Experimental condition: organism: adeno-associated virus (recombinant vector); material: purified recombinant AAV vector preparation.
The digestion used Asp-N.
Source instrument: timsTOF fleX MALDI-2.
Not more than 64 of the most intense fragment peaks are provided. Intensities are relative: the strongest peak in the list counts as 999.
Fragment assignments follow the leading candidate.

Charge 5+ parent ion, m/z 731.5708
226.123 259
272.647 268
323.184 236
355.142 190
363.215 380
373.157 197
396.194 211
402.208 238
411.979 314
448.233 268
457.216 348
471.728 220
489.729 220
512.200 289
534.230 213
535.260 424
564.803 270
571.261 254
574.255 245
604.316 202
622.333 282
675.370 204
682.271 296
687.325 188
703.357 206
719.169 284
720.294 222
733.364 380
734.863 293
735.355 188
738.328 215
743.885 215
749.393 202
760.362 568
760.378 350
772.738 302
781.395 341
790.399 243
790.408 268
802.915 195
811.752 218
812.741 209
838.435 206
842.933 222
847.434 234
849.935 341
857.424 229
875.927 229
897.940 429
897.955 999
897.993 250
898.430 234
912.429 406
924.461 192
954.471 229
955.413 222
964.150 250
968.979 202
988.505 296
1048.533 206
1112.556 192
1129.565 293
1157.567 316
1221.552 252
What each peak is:
897.955,y15++
811.752,y20+++
448.233,b4
535.260,b5 +S
703.357,b7 +PA
760.378,b8 +G
1221.552,b12
1157.567,b12-CH4SO
363.215,a3
Ranked matches:
  FSRGSPAGM[+15.9949]SVQPKNWLPGPC[+45.9877]YRQQRVSKTKT	tentative
  FSRGSPAGMSVQPKNW[+15.9949]LPGPC[+45.9877]YRQQRVSKTKT	doubtful
Precursor neutral mass: 3652.818 Da